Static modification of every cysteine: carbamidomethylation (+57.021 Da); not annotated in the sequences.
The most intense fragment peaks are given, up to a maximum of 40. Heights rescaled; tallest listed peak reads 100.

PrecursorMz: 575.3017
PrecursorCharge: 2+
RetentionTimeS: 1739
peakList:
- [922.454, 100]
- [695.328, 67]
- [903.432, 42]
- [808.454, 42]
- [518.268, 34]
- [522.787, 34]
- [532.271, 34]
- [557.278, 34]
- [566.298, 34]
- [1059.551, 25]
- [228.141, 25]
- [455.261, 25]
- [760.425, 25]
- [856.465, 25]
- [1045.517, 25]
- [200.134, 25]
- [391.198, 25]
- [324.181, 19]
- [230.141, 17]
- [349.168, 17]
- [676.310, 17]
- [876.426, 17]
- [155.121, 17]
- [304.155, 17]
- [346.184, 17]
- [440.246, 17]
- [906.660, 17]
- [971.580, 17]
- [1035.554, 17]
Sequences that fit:
1. NLNIYGQEAK 45%
Interpreted peaks: 200.134 = a2+ | 391.198 = int. NIY | 455.261 = b4+ | 518.268 = y9++ | 532.271 = y5+ | 566.298 = precursor-H2O++ | 695.328 = y6+ | 922.454 = y8+ | 1035.554 = y9+

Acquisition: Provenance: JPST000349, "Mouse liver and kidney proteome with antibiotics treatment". Sample origin: Mus musculus. The study asks how dysbiosis (altered gut flora, for example after antibiotic treatment) changes protein levels in mouse liver and kidney, focusing on drug-metabolizing enzymes and transporters relevant to pharmacokinetics. The proteins were cleaved with trypsin. Instrument = TripleTOF 5600.